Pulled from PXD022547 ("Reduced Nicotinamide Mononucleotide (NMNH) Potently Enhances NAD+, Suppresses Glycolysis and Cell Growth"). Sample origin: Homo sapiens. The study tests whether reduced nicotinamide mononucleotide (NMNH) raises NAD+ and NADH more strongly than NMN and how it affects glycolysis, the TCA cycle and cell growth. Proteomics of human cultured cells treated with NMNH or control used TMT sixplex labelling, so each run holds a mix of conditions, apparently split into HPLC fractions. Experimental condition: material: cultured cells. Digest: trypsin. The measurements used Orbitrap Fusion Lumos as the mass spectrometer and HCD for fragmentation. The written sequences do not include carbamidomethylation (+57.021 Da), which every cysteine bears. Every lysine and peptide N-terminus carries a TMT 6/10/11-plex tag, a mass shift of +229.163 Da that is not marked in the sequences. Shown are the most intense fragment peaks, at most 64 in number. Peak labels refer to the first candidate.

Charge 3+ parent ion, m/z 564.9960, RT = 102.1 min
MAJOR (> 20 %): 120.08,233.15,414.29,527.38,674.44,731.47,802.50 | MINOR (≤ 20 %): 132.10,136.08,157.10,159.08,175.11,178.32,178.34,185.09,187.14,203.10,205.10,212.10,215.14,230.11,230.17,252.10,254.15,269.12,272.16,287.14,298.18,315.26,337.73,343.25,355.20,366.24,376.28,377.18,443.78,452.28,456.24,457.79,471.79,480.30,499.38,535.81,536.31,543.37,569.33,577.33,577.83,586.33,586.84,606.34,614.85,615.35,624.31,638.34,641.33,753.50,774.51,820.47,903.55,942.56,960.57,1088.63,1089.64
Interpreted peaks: 132.10 is y1, 233.15 is y2, 343.25 is b1, 414.29 is b2, 527.38 is b3, 674.44 is b4, 731.47 is b5, 802.50 is b6, 903.55 is b7, 960.57 is b8, 1088.63 is b9, 215.14 is y2-H2O, 942.56 is b8-H2O, 315.26 is a1, 499.38 is a3, 774.51 is a6, 159.08 is internal-TG, 175.11 is internal-TT-CO, 185.09 is internal-TT-H2O, 203.10 is internal-TT, 205.10 is internal-FG, 212.10 is internal-QT-H2O, 230.11 is internal-QT, 254.15 is internal-TGL-H2O, 269.12 is internal-TGQ-H2O, 272.16 is internal-TGL, 287.14 is internal-TGQ, 377.18 is internal-FGAT, 120.08 is immonium F, 230.17 is whole tag, 1089.64 is b9 M+1
Assignment: IAIFGATGQTGLTTL 0.99
PTMs: only the fixed ones
Mass error: +0.1 ppm
Matched intensity: 73%
Bond coverage: 11 of 14
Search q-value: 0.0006
Taxon: Homo sapiens
Neutral mass: 1691.966 Da
Cleavage: one end was not made by the enzyme
Stretches of unproven order: T10-T13